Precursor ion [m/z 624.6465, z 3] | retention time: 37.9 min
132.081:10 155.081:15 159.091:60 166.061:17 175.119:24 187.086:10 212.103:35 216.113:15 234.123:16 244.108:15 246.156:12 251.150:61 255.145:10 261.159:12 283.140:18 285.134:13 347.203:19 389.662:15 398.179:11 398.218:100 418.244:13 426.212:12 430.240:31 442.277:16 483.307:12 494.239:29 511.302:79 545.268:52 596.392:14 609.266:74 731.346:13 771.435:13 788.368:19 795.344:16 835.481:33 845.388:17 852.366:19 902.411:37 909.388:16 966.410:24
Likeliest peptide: IHFIIPGGAGGGWDM[Oxidation]TAR
Confidence: 99%
Mods: oxidation on M15
Chemical formula: C84H126N24O23S
Theoretical neutral mass: 1870.9148 Da
Mass error: +1.5 ppm
Matched intensity: 88%
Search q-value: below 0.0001
From protein: Exported protein (VSAL_I2192, B6EIK7)
Residues: 35-52
Organism: Aliivibrio salmonicida
Stretches of unproven order: I1-H2, I5-G8
Annotation: 398.218 = b3 | 511.302 = b4 | 609.266 = y5 | 251.150 = b2 | 159.091 = Imm-W | 545.268 = y5-64 | 902.411 = y9-64 | 212.103 = int PGG | 835.481 = b8 | 430.240 = y4-64 | 494.239 = y4 | 175.119 = y1 | 966.410 = y9 | 852.366 = y7 | 347.203 = y3 | 788.368 = y7-64 | 283.140 = int PGGA | 845.388 = y8-64 | 795.344 = y6 | 909.388 = y8 | 389.662 = y6-17^2 | 244.108 = int GW | 155.081 = int PG | 216.113 = int GW-28 | 285.134 = int HF | 731.346 = y6-64 | 418.244 = b8^2 | 246.156 = y2 | 261.159 = int FI | 483.307 = a4 | 398.179 = y6^2

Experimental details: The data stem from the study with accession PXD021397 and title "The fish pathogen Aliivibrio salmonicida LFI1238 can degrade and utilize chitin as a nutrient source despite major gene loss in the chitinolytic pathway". The analysed material came from Aliivibrio salmonicida LFI1238. Conditions of this sample: strain: LFI1238; medium: minimal medium with 1% beta-chitin as sole carbon source; time: mid-exponential phase. For digestion, trypsin was used. The fragmentation method was HCD, and the measurements were made on Q Exactive.